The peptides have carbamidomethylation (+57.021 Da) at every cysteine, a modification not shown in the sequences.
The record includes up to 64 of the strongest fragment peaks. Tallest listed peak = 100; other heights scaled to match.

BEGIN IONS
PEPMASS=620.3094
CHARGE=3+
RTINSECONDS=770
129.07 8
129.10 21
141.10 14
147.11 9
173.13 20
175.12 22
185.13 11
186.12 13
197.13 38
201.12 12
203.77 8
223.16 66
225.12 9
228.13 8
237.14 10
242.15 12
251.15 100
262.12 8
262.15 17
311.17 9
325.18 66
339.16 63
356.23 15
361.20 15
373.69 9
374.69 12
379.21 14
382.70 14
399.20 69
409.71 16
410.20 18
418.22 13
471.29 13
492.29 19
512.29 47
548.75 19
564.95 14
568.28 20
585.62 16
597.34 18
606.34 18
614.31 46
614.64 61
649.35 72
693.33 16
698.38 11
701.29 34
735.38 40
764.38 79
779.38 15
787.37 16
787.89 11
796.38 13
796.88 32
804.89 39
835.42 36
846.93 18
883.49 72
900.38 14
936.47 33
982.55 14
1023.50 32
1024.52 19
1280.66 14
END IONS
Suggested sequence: HLQLNETSTAN(deam)HIHSR 0.99
PTMs: deamidation on N11 | Calculated mass: 1857.9082 Da | Precursor error: -1.0 ppm | Share of listed intensity explained: 61% | Taxon: Homo sapiens | Observed mass: 1857.906 Da | Residues the ladder does not order: H1-L2
Explained peaks: 251.15 = b2, 764.38 = y6, 649.35 = y5, 399.20 = y3, 223.16 = a2, 325.18 = y5²⁺, 614.64 = p-NH3³⁺, 512.29 = y4, 614.31 = p-H2O³⁺, 735.38 = b6, 804.89 = y14²⁺, 835.42 = y7, 936.47 = y8, 1023.50 = y9, 175.12 = y1, 1024.52 = b9, 492.29 = b4, 606.34 = b5, 410.20 = b7-NH3²⁺, 262.15 = y2, 409.71 = b7-H2O²⁺, 361.20 = b3-H2O, 382.70 = y6²⁺, 379.21 = b3, 796.38 = y14-NH3²⁺, 418.22 = y7²⁺, 242.15 = int(LQ), 373.69 = y6-H2O²⁺, 228.13 = int(LN)

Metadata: The sample material stems from Homo sapiens. The sample: run type: fraction series; strain: MHCC97H; material: cells; health: hepatocellular carcinoma; method: Q Exactive, data-dependent LC-MS/MS; fraction: fraction 23. How were the ions fragmented? By HCD.